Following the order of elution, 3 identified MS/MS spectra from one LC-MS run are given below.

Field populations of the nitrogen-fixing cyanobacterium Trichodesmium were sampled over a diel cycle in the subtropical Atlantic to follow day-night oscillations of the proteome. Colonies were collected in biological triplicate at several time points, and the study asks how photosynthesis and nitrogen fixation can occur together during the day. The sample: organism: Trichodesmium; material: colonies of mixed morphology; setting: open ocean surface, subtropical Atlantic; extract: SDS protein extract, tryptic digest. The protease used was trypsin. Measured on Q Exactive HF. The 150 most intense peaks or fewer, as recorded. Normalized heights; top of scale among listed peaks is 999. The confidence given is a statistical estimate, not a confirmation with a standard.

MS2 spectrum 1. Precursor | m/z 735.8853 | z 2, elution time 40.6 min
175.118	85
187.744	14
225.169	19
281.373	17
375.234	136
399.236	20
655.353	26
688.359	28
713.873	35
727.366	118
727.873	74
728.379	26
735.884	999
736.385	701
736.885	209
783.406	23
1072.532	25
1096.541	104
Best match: RLEQGAQPTDTVR - probable, 90%
Elemental formula: C60H103N21O22
Error: -1.8 ppm
Bond coverage: 5 of 12
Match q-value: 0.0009
Peak identities: {"175.12": "y1 +R", "375.23": "y3 +TV", "688.36": "y6 +PTD", "1072.53": "y10", "399.24": "b3 +RLE", "655.35": "b6 +QGA", "783.41": "b7 +Q", "1096.54": "b10 +PTD", "727.37": "prec-NH3++", "735.88": "prec++", "727.87": "prec-NH3++ M+1", "728.38": "prec-NH3++ M+2", "736.39": "prec++ M+1", "736.89": "prec++ M+2"}

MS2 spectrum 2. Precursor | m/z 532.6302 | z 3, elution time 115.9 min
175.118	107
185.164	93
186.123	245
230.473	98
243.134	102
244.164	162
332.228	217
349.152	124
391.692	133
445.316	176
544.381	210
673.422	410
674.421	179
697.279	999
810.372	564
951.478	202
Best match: TGSHAQDILEVIGKK - probable, 90%
Elemental formula: C69H118N20O23
Error: +0.6 ppm
Bond coverage: 5 of 14
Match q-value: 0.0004
Peak identities: {"332.23": "y3 +GKK", "445.32": "y4 +I", "544.38": "y5 +V", "673.42": "y6 +E", "810.37": "b8", "186.12": "internal GK", "243.13": "internal LE", "674.42": "y6 M+1"}

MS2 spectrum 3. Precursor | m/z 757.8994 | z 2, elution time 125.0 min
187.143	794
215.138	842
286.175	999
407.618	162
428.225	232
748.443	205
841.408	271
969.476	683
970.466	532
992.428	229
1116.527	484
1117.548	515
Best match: TIALFGAADQVSHGK - probable, 90%
Elemental formula: C67H107N19O21
Error: -3.1 ppm
Bond coverage: 6 of 14
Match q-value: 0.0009
Peak identities: {"428.23": "y4", "841.41": "y8", "969.48": "y10 +GA", "1116.53": "y11 +F", "215.14": "b2 +TI", "286.18": "b3 +A", "187.14": "a2"}